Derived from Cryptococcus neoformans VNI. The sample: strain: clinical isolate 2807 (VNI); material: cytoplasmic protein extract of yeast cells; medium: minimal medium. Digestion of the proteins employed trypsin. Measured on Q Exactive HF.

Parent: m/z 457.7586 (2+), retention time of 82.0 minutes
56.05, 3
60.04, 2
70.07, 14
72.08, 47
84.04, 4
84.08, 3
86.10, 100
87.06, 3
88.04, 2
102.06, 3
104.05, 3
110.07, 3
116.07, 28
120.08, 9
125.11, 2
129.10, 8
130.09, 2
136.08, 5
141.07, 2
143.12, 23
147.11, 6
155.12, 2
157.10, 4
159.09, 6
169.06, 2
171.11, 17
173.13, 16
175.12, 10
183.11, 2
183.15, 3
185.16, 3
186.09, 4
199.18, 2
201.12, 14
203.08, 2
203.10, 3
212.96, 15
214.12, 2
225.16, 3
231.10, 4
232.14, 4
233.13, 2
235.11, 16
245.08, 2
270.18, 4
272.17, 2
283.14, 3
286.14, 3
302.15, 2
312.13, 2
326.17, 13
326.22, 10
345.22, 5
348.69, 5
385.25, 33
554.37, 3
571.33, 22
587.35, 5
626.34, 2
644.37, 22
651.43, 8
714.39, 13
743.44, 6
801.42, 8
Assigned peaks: 175.12 (y1); 385.25 (y3); 571.33 (y4); 714.39 (y5); 801.42 (y6); 201.12 (b2); 348.69 (y5-H2O++); 183.11 (b2-H2O); 326.17 (b3-H2O); 173.13 (a2); 203.10 (SE[+14.0157]-CO internal); 231.10 (SE[+14.0157] internal); 60.04 (S immonium); 70.07 (P immonium); 86.10 (L/I immonium); 159.09 (W immonium)
Sequences that fit:
1. LSE[+14.0157]WPLR | 90%
Formula: C43H67N11O11; Mass error: +0.5 ppm; Cleavages seen: 5 of 6; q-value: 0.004